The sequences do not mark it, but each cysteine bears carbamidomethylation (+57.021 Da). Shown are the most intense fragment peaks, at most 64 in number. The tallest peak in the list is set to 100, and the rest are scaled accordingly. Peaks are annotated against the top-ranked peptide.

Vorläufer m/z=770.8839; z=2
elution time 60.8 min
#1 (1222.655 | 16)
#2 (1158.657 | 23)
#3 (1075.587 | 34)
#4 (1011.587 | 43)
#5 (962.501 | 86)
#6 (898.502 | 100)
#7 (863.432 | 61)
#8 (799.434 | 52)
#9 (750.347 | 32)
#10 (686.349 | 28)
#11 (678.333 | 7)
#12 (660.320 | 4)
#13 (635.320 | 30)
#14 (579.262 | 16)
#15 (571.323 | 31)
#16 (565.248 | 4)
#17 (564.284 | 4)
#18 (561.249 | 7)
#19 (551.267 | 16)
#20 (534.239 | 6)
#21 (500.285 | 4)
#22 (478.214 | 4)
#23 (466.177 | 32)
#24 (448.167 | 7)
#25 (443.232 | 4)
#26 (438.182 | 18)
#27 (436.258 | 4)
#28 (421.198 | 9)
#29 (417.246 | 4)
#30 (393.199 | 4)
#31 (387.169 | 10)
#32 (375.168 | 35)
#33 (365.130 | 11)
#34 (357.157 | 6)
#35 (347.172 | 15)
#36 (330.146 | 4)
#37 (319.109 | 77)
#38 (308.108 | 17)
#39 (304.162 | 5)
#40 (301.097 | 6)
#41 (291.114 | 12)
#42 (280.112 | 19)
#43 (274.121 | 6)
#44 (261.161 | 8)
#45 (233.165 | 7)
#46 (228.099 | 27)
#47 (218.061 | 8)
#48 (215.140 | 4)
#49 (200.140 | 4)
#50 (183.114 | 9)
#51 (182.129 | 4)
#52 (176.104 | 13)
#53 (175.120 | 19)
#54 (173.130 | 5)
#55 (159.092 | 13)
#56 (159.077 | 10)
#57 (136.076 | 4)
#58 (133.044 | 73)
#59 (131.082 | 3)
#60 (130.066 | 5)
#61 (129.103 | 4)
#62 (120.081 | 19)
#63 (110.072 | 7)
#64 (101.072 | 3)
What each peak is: [(175.120, "y1 +R"), (304.162, "y2 +E"), (417.246, "y3 +L"), (564.284, "y4 +M[+15.9949]"), (635.320, "y5 +A"), (750.347, "y6 +D"), (863.432, "y7 +I"), (962.501, "y8 +V"), (1075.587, "y9 +I"), (1222.655, "y10 +F"), (159.077, "b2 +TG"), (319.109, "b3 +C"), (466.177, "b4 +F"), (579.262, "b5 +I"), (678.333, "b6 +V"), (500.285, "y4-CH4SO"), (571.323, "y5-CH4SO"), (686.349, "y6-CH4SO"), (799.434, "y7-CH4SO"), (898.502, "y8-CH4SO"), (1011.587, "y9-CH4SO"), (1158.657, "y10-CH4SO"), (301.097, "b3-H2O"), (448.167, "b4-H2O"), (561.249, "b5-H2O"), (660.320, "b6-H2O"), (131.082, "a2"), (291.114, "a3"), (438.182, "a4"), (551.267, "a5"), (218.061, "int(GC)"), (233.165, "int(FI-CO)"), (261.161, "int(FI)"), (280.112, "int(CF-CO)"), (308.108, "int(CF)"), (365.130, "int(GCF)"), (478.214, "int(GCFI)"), (120.081, "imm(F)"), (133.044, "imm(C(cam))")]
Candidates, best first:
1) TGCFIVIDAM[+15.9949]LER | 99%
Modified residues: oxidation on M10; Formula: C66H109N17O21S2; Calculated mass: 1539.7425 Da; Neutral mass: 1539.753 Da; Residues whose order the peaks leave open: T1-G2

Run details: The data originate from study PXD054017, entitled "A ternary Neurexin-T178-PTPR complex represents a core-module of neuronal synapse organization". Species listed for the study: Mus musculus and Rattus norvegicus. Digest: trypsin. Fragmentation method: HCD.